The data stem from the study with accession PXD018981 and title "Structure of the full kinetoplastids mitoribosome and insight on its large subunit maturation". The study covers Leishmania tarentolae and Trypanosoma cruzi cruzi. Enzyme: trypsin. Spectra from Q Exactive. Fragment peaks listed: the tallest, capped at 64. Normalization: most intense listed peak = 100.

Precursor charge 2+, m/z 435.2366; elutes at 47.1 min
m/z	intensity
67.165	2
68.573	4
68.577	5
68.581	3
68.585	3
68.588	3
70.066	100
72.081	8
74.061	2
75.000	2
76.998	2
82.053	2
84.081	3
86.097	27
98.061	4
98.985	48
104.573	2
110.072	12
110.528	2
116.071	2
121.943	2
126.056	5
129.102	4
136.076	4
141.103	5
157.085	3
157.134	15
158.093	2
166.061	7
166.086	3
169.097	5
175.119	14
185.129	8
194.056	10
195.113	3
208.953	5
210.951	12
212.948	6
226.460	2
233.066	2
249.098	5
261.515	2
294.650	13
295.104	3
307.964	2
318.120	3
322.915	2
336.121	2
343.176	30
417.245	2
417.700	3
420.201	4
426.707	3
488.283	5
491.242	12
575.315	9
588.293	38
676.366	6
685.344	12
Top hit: LAPPAGGMR (high)
Molecular formula: C37H64N12O10S | Monoisotopic mass: 868.4589 Da | Error: -0.3 ppm | Matched intensity: 57% | Backbone bonds with an ion: 5 of 8 | Protein: 60S ribosomal protein L7, putative (LtaPh_2601621, A0A640KII0) | Position in protein: 205-213 | Organism: Leishmania tarentolae | Precursor neutral mass: 868.459 Da | Stretches of unproven order: L1-A2, G6-M8
Assignments: 70.066 immonium P; 588.293 y6; 343.176 y7 2+; 86.097 immonium L/I; 157.134 a2; 175.119 y1; 294.650 y6 2+; 685.344 y7; 491.242 y5; 185.129 b2; 141.103 int(AP-CO); 169.097 int(AP); 420.201 y4; 195.113 int(PP); 158.093 y1-NH3